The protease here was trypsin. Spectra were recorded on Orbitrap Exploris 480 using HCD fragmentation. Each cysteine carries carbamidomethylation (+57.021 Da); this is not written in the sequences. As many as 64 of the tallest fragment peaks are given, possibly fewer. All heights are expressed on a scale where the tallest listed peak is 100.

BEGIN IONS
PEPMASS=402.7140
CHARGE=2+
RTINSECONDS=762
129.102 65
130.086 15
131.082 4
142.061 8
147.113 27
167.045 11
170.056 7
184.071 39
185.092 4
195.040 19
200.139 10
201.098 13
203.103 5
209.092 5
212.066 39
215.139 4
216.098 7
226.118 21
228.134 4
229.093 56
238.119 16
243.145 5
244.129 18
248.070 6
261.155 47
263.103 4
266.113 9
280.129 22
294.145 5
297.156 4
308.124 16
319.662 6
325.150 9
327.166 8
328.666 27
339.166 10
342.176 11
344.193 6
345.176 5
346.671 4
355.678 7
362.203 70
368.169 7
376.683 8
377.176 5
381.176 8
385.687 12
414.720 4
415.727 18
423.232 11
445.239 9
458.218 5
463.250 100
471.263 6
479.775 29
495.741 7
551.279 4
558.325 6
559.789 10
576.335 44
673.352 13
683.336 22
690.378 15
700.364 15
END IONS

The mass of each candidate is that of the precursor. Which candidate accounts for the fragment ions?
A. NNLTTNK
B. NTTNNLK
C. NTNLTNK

The answer is A. The b and y ion matches total 8 for A, 3 for B and 5 for C.

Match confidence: 99%
Peaks accounted for: y1-H2O (129.102); y1-NH3 (130.086); y1 (147.113); int TT-H2O (185.092); int NL-CO (200.139); a2 (201.098); int TT (203.103); b2-NH3 (212.066); int LT (215.139); int TN (216.098); int NL (228.134); b2 (229.093); y2-H2O (243.145); y2-NH3 (244.129); y2 (261.155); b3-NH3 (325.150); b3 (342.176); y3-H2O (344.193); y3-NH3 (345.176); y3 (362.203); y4-H2O (445.239); y4 (463.250); y5-H2O (558.325); y5 (576.335); y6-NH3 (673.352); y6 (690.378)